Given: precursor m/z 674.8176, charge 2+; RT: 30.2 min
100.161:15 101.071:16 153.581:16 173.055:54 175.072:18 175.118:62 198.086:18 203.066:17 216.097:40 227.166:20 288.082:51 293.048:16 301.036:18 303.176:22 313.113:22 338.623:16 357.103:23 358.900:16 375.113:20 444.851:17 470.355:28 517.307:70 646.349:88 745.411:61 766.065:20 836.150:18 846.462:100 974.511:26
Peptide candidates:
1) DGDSQTVETLQR (near certain)
Modified residues: none
Formula: C53H89N17O24
Monoisotopic mass: 1347.6266 Da
Precursor mass error: -4.4 ppm
Bond coverage: 9 of 11
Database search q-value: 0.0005
From protein: Outer membrane lipoprotein BamD-like domain-containing protein (NITMOv2_2231, A0A0K2GDF4)
Position in protein: 162-173
Labelled peaks: 846.462 y7, 646.349 y5, 517.307 y4, 175.118 y1, 745.411 y6, 173.055 b2, 288.082 b3, 216.097 int. SQ, 357.103 b4-H2O, 303.176 y2, 375.113 b4, 175.072 int. DS-CO, 198.086 int. SQ-H2O, 203.066 int. DS, 101.071 imm Q

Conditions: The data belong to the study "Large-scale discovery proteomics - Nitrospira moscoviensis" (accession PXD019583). The sample was obtained from Nitrospira moscoviensis. Conditions of this sample: run type: fraction series; strain: M-1; genome: NZ_CP011801.1; material: cells; medium: NOB mineral salts medium with nitrite; setting: membrane bioreactor, steady state; extract: soluble protein fraction, high pH reversed-phase fractionated; fraction: high pH fraction 1. The peptides result from digestion with trypsin. Tandem mass spectra were obtained on Q Exactive.